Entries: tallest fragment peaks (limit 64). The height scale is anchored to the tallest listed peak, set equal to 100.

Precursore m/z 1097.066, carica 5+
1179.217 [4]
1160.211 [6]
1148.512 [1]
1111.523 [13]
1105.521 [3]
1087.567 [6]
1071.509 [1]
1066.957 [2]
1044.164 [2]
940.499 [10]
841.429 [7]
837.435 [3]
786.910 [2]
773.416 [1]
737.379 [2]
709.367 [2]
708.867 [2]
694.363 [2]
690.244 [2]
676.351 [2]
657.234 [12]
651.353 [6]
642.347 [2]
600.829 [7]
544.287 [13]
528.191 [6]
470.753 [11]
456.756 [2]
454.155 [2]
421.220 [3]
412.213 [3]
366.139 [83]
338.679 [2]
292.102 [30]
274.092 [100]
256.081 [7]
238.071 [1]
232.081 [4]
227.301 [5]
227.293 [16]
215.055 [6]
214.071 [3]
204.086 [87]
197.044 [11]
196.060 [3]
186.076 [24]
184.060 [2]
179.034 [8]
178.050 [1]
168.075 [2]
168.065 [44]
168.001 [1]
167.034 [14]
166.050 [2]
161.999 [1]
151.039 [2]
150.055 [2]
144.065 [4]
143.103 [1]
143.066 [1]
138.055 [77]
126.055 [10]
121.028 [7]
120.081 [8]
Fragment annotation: 694.363 [b6] | 841.429 [b7 +F] | 421.220 [b7^2] | 940.499 [b8 +V] | 470.753 [b8^2] | 1087.567 [b9 +F] | 544.287 [b9^2] | 600.829 [b10^2 +L] | 651.353 [b11^2 +T] | 708.867 [b12^2 +D] | 737.379 [b13^2 +G] | 786.910 [b14^2 +V] | 837.435 [b15^2 +T] | 676.351 [b6-H2O] | 338.679 [b6-H2O^2] | 412.213 [b7-H2O^2] | 642.347 [b11-H2O^2] | 138.055 [HexNAc fragment] | 144.065 [HexNAc fragment] | 168.065 [HexNAc-2H2O] | 186.076 [HexNAc-H2O] | 204.086 [HexNAc] | 274.092 [NeuAc-H2O] | 292.102 [NeuAc] | 366.139 [HexHexNAc] | 528.191 [Hex2HexNAc] | 657.234 [HexHexNAcNeuAc] | 1111.523 [Y1^3] | 1160.211 [Y1+Fuc^3] | 1179.217 [Y2^3] | 120.081 [imm(F)] | 709.367 [b12^2 iso1]
Best candidate: RHAELSFVFLTDGVTGN[Glycan:HexNAc4Hex5Fuc1NeuAc2]DSLHESAHSM[Oxidation]R via the M+1 peak, probability 90%
Mods: an N-glycan of composition HexNAc4Hex5Fuc1NeuAc2 on N17 and oxidation on M27
Molecular formula: C223H351N47O110S
Intensity explained: 82%
Backbone bonds with an ion: 10 of 27
From protein: Collagen alpha-2(VI) chain (COL6A2, P12110)
Protein positions: 938-965
Protein's organism: Homo sapiens
Measured neutral mass: 5480.294 Da (M+1 peak)
Residues whose order the peaks leave open: R1-S6, G16-R28

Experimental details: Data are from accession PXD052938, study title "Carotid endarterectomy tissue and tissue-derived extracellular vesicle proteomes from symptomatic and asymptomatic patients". Taxon: Homo sapiens. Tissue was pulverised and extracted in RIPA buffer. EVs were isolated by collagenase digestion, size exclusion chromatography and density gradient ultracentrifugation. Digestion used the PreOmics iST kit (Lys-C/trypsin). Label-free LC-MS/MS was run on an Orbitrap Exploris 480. Digestion was done with trypsin. Mass spectrometer Orbitrap Exploris 480, fragmentation HCD.